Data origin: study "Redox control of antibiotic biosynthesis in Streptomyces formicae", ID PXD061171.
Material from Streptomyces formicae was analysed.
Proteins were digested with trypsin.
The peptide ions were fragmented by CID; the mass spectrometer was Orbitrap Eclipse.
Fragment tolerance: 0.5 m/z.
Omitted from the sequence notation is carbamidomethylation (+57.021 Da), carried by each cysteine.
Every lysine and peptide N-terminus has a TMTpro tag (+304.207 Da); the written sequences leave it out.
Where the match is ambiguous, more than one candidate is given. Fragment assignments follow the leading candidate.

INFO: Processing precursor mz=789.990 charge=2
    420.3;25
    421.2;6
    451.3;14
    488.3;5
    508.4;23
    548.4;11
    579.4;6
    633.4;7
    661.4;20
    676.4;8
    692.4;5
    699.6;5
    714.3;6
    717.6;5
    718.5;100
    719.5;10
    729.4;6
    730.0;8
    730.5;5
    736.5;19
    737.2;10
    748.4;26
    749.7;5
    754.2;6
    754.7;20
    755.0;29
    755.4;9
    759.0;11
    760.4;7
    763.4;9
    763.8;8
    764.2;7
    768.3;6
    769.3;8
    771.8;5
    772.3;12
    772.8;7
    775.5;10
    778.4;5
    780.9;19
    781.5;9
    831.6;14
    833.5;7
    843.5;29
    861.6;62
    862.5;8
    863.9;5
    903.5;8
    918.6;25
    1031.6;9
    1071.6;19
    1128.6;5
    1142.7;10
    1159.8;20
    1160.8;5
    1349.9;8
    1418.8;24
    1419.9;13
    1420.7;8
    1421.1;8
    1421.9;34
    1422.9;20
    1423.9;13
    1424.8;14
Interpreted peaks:
| m/z | ion |
|---|---|
| 451.3 | y1 +K |
| 508.4 | y2 +G |
| 718.5 | y4 +PL |
| 831.6 | y5 +L |
| 918.6 | y6 +S |
| 1031.6 | y7 +L |
| 1159.8 | y8 +Q |
| 420.3 | b1 +D |
| 548.4 | b2 +Q |
| 661.4 | b3 +L |
| 748.4 | b4 +S |
| 861.6 | b5 +L |
| 1071.6 | b7 +PL |
| 1128.6 | b8 +G |
| 1142.7 | y8-NH3 |
| 843.5 | b5-H2O |
| 633.4 | a3 |
| 833.5 | a5 |
| 780.9 | p-H2O++ |
| 421.2 | b1 13C |
| 719.5 | y4 13C |
| 862.5 | b5 13C |
| 1160.8 | y8 13C |
Leading candidate: DQLSLPLGK (99%)
PTMs: only the fixed ones
Monoisotopic mass: 1577.9638 Da
Backbone bonds with an ion: 7 of 8
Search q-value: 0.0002
Protein match: Putative membrane protein (KY5_2011c, A0A291Q5N9)
Protein positions: 79-87
Stretches of unproven order: P6-L7